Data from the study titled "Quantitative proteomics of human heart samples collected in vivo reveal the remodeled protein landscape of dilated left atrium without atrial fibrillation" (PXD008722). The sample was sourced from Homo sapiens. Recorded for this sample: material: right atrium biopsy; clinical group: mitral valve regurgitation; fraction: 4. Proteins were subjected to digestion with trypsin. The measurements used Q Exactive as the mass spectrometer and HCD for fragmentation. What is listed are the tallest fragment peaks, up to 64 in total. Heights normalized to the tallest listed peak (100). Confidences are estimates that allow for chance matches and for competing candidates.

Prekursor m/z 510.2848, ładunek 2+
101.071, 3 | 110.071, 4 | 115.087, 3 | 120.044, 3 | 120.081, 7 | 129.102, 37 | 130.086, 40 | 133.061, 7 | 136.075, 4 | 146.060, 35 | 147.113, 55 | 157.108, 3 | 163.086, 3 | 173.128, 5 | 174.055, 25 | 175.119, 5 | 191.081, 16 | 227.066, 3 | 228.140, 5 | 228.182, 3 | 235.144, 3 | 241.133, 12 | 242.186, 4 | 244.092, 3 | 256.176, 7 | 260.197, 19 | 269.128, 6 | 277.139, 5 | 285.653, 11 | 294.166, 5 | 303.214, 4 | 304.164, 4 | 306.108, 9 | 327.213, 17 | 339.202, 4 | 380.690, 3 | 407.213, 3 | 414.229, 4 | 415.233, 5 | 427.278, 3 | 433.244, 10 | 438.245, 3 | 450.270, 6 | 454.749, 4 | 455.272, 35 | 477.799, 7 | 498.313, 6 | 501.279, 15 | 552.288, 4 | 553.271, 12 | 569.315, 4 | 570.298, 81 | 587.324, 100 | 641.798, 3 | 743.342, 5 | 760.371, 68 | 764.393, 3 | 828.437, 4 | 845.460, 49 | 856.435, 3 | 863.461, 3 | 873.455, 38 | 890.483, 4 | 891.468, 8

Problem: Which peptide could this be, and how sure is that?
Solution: RVAQDW(kyn)LK
Confidence: high

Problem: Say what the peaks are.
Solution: [(101.071, "imm Q"), (129.102, "y1-H2O"), (130.086, "y1-NH3"), (147.113, "y1"), (228.140, "b4 2+"), (228.182, "a2"), (242.186, "y2-H2O"), (244.092, "int(QD)"), (256.176, "b2"), (260.197, "y2"), (277.139, "b5-NH3 2+"), (285.653, "b5 2+"), (304.164, "int(W(kyn)L)"), (306.108, "int(DW(kyn))"), (327.213, "b3"), (380.690, "b6 2+"), (427.278, "a4"), (433.244, "y3-NH3"), (438.245, "b4-NH3"), (450.270, "y3"), (455.272, "b4"), (501.279, "prec-H2O 2+"), (552.288, "b5-H2O"), (553.271, "b5-NH3"), (570.298, "b5"), (743.342, "b6-NH3"), (760.371, "b6"), (764.393, "y6"), (845.460, "a7"), (856.435, "b7-NH3"), (863.461, "y7"), (873.455, "b7")]

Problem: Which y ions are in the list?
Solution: y1, y2, y3, y6 and y7.

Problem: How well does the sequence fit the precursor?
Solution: The error is -0.9 ppm, given a calculated m/z of 510.2853.